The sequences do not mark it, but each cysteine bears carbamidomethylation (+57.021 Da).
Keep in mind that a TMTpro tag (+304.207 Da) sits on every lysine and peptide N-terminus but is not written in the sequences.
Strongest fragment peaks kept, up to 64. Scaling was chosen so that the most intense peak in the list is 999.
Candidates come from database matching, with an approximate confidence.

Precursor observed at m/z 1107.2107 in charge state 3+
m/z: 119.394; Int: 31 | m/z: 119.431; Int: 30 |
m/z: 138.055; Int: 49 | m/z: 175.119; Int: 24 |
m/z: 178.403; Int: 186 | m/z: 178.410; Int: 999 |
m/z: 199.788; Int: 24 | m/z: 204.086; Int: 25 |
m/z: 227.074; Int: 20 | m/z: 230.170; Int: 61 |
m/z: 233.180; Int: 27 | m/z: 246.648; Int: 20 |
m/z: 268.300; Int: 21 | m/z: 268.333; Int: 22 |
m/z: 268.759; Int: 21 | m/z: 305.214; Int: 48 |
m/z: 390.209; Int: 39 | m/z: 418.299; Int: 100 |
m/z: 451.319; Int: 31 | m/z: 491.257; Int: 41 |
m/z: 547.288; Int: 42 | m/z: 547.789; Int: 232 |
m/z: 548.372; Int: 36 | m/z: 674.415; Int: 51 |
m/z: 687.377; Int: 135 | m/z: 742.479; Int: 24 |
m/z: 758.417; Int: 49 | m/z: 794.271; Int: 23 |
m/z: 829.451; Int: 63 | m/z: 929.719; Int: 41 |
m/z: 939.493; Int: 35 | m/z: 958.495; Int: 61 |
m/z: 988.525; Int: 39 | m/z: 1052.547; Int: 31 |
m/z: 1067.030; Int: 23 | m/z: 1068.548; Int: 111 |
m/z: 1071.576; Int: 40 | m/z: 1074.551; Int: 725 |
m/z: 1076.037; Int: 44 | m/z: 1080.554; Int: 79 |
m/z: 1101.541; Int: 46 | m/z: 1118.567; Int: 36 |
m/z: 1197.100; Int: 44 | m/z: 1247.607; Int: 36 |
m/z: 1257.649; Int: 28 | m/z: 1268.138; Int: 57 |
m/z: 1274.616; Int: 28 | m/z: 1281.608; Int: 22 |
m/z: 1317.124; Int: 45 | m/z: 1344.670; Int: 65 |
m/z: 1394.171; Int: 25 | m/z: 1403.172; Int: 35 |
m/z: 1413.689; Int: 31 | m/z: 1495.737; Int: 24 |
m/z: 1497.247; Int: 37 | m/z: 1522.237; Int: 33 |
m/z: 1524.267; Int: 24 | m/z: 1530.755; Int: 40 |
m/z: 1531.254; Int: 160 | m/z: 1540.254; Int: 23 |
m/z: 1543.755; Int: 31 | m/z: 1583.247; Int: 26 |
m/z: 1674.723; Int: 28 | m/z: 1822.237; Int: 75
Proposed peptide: IQQGEEEEKES[Phospho]SGEIEAAPVTGTGR
Confidence: very high
PTMs: phosphorylation on S11 | Error: -0.3 ppm | Intensity explained: 41% | Cleavages seen: 14 of 24 | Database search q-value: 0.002 | Protein's organism: Homo sapiens | Neutral mass: 3318.610 Da | Order not shown by the fragments: G4-E7, K9-S11, G13-E14, P19-V20, G22-G24
What each peak is:
y1 175.119
y4 390.209
y5 491.257
y7 687.377
y8 758.417
y9 829.451
y10 958.495
y11 1071.576
y13 1257.649
y14 1344.670
y18++ 1101.541
b1 418.299
b3 674.415
b7 1118.567
b8 1247.607
b17++ 1281.608
b18++ 1317.124
y15-H3PO4 1413.689
y18-H3PO4++ 1052.547
y22-H3PO4++ 1274.616
b11-H3PO4++ 939.493
b14-H3PO4++ 1076.037
b16-H3PO4++ 1197.100
b18-H3PO4++ 1268.138
b24-H3PO4++ 1524.267
prec-H3PO4+++ 1074.551
cleaved tag 305.214

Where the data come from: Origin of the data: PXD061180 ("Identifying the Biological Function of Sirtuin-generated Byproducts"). Material from Homo sapiens was analysed. Sample conditions: strain: HCT116; material: cell lysate; extract: soluble fraction after 48-58 °C heat gradient; multiplexed treatments: water control, O-acetyl-ADP-ribose, ADP-ribose, nicotinamide, NAD, AMP (1 mM each). The proteins had been digested by trypsin. For these measurements the instrument was Orbitrap Fusion Lumos and fragmentation was done by HCD.